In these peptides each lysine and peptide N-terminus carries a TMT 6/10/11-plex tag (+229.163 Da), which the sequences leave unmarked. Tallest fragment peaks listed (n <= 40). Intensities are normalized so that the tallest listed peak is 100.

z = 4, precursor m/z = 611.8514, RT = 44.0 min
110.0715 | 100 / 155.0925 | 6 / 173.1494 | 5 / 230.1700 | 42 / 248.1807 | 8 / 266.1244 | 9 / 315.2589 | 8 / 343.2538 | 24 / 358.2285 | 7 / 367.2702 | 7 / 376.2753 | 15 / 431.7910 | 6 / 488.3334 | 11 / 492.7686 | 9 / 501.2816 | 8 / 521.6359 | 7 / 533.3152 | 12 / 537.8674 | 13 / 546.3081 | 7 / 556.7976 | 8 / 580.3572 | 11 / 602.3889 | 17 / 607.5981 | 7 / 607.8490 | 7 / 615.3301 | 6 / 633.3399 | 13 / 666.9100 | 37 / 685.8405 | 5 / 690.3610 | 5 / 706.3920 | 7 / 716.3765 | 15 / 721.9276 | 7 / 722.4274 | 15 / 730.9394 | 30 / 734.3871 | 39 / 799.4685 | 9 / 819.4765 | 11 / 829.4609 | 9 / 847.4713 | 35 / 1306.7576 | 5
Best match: QSTSTLHQEEVLEKK
Conf.: 0.99
Theoretical neutral mass: 2443.3891 Da | Precursor error: -5.1 ppm | Backbone bonds with an ion: 13 of 14 | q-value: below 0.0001 | Protein's organism: Equus caballus | Observed mass: 2443.376 Da | Stretches of unproven order: S2-T3
Matched peaks: y1 (376.28), y2^2 (367.27), y3^2 (431.79), y4^2 (488.33), y5^2 (537.87), y6^2 (602.39), y7^2 (666.91), y8^2 (730.94), y9^2 (799.47), y9^3 (533.32), b1 (358.23), b3 (546.31), b4 (633.34), b5 (734.39), b6 (847.47), b7^2 (492.77), b8^2 (556.80), b10^2 (685.84), y8-H2O^2 (721.93), y8-NH3^2 (722.43), b4-H2O (615.33), b5-H2O (716.38), b6-H2O (829.46), a5 (706.39), a6 (819.48), precursor-NH3^4 (607.60), internal-HQ (266.12), H immonium (110.07), whole tag (230.17), precursor-NH3^4+i (607.85)

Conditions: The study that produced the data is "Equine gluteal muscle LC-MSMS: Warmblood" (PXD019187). The sample derives from Equus caballus. Sample details: strain: Warmblood; material: gluteus medius muscle; mixed groups: myofibrillar myopathy and control horses in one TMT10 set; extract: RIPA buffer protein extract, tryptic peptides. Proteins were cut into peptides with trypsin. MS/MS acquired on Q Exactive HF.